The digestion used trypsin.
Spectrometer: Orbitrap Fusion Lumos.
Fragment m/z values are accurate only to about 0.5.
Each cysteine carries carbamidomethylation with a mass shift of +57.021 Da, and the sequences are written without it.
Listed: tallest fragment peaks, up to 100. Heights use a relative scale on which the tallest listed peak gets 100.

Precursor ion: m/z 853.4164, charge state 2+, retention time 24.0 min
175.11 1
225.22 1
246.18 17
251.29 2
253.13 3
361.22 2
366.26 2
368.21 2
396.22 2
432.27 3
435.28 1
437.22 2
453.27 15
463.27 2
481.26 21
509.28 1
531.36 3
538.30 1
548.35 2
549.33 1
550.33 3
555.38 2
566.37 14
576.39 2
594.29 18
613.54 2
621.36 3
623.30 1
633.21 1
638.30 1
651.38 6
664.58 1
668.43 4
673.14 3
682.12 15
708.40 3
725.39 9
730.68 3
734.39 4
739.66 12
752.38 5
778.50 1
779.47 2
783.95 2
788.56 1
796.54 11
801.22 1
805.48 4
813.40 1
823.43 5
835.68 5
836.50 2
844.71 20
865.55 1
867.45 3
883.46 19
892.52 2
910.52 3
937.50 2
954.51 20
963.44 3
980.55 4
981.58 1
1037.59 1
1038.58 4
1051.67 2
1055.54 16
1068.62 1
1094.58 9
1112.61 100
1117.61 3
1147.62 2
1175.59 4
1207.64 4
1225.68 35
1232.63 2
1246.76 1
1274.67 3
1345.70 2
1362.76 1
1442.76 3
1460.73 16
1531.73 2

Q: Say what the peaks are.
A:
175.11 y1 +R
246.18 y2 +A
361.22 y3 +D
432.27 y4 +A
531.36 y5 +V
668.43 y6 +H
725.39 y7 +G
796.54 y8 +A
883.46 y9 +S
954.51 y10 +A
1055.54 y11 +T
1112.61 y12 +G
1225.68 y13 +L
613.54 y13^2
682.12 y14^2 +H
739.66 y15^2 +D
481.26 b4
594.29 b5 +L
752.38 b7 +GT
823.43 b8 +A
910.52 b9 +S
1175.59 b12 +AGH
1274.67 b13 +V
1460.73 b15 +AD
1531.73 b16 +A
708.40 y7-NH3
1094.58 y12-H2O
1207.64 y13-H2O
463.27 b4-H2O
734.39 b7-H2O
805.48 b8-H2O
892.52 b9-H2O
963.44 b10-H2O
1442.76 b15-H2O
453.27 a4
566.37 a5
1147.62 a12
844.71 parent-H2O^2

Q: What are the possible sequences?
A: LDDHLGTASAGHVADAR
Reliability: 0.99

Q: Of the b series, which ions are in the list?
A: b4, b5, b7, b8, b9, b12, b13, b15 and b16.